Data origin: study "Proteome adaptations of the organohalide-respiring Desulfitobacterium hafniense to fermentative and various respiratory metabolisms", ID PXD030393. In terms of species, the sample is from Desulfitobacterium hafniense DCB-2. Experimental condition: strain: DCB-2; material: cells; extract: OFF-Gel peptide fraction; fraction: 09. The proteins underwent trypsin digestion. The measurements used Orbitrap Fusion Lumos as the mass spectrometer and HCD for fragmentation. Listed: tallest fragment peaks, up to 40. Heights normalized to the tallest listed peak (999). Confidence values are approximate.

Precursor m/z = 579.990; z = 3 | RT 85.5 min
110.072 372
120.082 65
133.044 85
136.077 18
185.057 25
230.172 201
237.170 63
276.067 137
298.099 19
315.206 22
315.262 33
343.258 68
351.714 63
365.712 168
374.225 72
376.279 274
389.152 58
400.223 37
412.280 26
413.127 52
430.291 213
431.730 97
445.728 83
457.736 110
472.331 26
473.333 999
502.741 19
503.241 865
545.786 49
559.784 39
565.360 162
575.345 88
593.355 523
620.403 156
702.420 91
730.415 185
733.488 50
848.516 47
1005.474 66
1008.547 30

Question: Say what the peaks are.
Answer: 110.072 = H immonium, 120.082 = F immonium, 133.044 = C(cam) immonium, 136.077 = Y immonium, 230.172 = cleaved tag, 237.170 = y2++, 276.067 = C(+57.02)D internal, 298.099 = HC(+57.02) internal, 315.262 = a1+, 343.258 = b1+, 365.712 = b4++, 376.279 = y1+, 389.152 = C(+57.02)DL internal, 412.280 = b2-H2O+, 413.127 = HC(+57.02)D internal, 430.291 = b2+, 445.728 = b5++, 473.333 = y2+, 503.241 = b6++, 559.784 = b7++, 565.360 = a3+, 575.345 = b3-H2O+, 593.355 = b3+, 620.403 = y3+, 702.420 = a4+, 730.415 = b4+, 733.488 = y4+, 848.516 = y5+, 1005.474 = b6+, 1008.547 = y6+

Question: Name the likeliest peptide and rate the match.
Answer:
- (+229.16)-ISYHC(+57.02)DLFPK(+229.16) (confidence 0.99)